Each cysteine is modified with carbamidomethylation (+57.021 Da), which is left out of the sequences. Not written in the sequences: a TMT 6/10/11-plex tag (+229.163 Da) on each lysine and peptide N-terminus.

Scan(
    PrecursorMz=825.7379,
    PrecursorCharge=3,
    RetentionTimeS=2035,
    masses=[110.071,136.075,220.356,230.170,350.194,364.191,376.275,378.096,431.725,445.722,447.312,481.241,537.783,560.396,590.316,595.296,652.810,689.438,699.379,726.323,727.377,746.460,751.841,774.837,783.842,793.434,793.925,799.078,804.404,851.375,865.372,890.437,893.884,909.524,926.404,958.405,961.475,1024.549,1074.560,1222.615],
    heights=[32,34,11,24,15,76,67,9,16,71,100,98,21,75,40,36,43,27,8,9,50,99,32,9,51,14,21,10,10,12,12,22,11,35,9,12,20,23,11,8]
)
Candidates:
  MTQHYALDDM[+15.9949]DYGELAK (prob. 99%)
Modifications: oxidation on M10
Molecular formula: C102[13C]8H169N23[15N]2O35S2
Calculated monoisotopic mass: 2474.1863 Da
Mass error: +2.2 ppm
Matched intensity: 89%
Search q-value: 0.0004
Protein match: Bacterioferritin (DQK91_16975, A0A6P1ZEG7)
Organism: Oceanidesulfovibrio marinus
Matched peaks:
- 376.28: y1
- 447.31: y2
- 560.40: y3
- 689.44: y4
- 746.46: y5
- 909.52: y6
- 1024.55: y7
- 590.32: b3
- 727.38: b4
- 364.19: b4^2
- 890.44: b5
- 445.72: b5^2
- 961.48: b6
- 481.24: b6^2
- 1074.56: b7
- 537.78: b7^2
- 595.30: b8^2
- 652.81: b9^2
- 726.32: b10^2
- 783.84: b11^2
- 865.37: b12^2
- 893.88: b13^2
- 958.41: b14^2
- 1222.62: y9-64
- 774.84: b11-18^2
- 699.38: a4
- 804.40: prec-64^3
- 378.10: DDM[+15.9949] internal
- 110.07: immonium H
- 136.08: immonium Y
- 230.17: cleaved tag

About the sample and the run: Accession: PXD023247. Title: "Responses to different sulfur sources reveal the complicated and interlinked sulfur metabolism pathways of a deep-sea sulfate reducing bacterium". The sample was sourced from Oceanidesulfovibrio marinus. Conditions of this sample: run type: fraction series; strain: CS1; material: cells. Enzyme used for proteolysis: trypsin. Spectra from Q Exactive Plus, fragmentation method HCD.